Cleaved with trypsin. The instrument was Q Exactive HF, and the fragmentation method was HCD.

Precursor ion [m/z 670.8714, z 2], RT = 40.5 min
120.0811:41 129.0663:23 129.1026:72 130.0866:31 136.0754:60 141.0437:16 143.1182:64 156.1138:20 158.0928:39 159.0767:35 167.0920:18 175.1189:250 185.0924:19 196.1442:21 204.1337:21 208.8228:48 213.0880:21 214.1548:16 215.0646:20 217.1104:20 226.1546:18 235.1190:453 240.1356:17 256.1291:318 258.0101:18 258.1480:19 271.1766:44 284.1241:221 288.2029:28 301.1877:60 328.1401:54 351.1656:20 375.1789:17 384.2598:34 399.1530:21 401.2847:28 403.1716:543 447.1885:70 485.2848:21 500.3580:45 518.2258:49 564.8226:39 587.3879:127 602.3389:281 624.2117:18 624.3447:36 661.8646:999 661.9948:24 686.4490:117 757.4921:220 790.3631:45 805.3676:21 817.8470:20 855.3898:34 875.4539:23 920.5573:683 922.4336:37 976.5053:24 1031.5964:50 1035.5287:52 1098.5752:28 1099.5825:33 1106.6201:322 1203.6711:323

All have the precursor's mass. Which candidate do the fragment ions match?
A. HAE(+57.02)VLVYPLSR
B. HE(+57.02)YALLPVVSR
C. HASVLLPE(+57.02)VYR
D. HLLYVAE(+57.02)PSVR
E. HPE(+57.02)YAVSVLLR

The answer is HPE(+57.02)YAVSVLLR, option E.

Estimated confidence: high, 90%
Peaks accounted for: immonium Y 136.0754 | y1-NH3 158.0928 | y1 175.1189 | b2-H2O 217.1104 | b2 235.1190 | internal PE(+57.02)-CO 256.1291 | y2-NH3 271.1766 | internal PE(+57.02) 284.1241 | y2 288.2029 | y3-NH3 384.2598 | y3 401.2847 | b3-H2O 403.1716 | internal PE(+57.02)Y 447.1885 | y4 500.3580 | internal PE(+57.02)YA 518.2258 | y5 587.3879 | y10++ 602.3389 | prec-H2O++ 661.8646 | y6 686.4490 | y7 757.4921 | y8 920.5573 | b8-H2O 922.4336 | b9-H2O 1035.5287 | y9 1106.6201 | y10 1203.6711